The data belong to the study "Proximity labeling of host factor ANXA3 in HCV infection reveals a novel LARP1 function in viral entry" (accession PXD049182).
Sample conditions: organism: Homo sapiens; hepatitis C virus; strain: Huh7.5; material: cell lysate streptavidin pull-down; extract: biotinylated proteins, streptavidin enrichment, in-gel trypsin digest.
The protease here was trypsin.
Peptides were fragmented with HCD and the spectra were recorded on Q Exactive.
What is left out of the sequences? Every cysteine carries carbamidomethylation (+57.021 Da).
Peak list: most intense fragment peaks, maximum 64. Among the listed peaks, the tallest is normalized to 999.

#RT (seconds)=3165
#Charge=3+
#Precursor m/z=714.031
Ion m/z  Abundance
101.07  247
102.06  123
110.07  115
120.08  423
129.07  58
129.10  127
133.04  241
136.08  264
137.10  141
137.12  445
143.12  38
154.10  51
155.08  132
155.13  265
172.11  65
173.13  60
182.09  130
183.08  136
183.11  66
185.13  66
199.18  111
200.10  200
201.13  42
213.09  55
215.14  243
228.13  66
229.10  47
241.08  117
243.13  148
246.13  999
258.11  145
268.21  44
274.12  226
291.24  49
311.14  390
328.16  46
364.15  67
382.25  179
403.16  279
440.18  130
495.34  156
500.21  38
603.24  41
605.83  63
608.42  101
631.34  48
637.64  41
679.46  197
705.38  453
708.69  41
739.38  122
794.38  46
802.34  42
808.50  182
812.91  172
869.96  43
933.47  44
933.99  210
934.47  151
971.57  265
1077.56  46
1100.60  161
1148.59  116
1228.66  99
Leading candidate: CLELFSELAEDK[Label:13C(6)15N(2)]ENYK[Label:13C(6)15N(2)]K[Label:13C(6)15N(2)]
Assignment confidence: 0.99
Modifications: a heavy SILAC label on K12, a heavy SILAC label on K16 and a heavy SILAC label on K17 | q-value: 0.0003 | Protein: Heat shock protein HSP 90-beta (HSP90AB1, P08238) | Observed mass: 2139.071 Da
Peak labels:
- E immonium, 102.06
- F immonium, 120.08
- a1, 133.04
- Y immonium, 136.08
- y1-H2O, 137.12
- y1, 155.13
- a2, 246.13
- b2, 274.12
- y2, 291.24
- int(FSE), 364.15
- b3, 403.16
- y10^2+, 631.34
- y12^2+, 739.38
- y13^2+, 812.91
- y15^2+, 933.99
- y8, 1077.56
- y9, 1148.59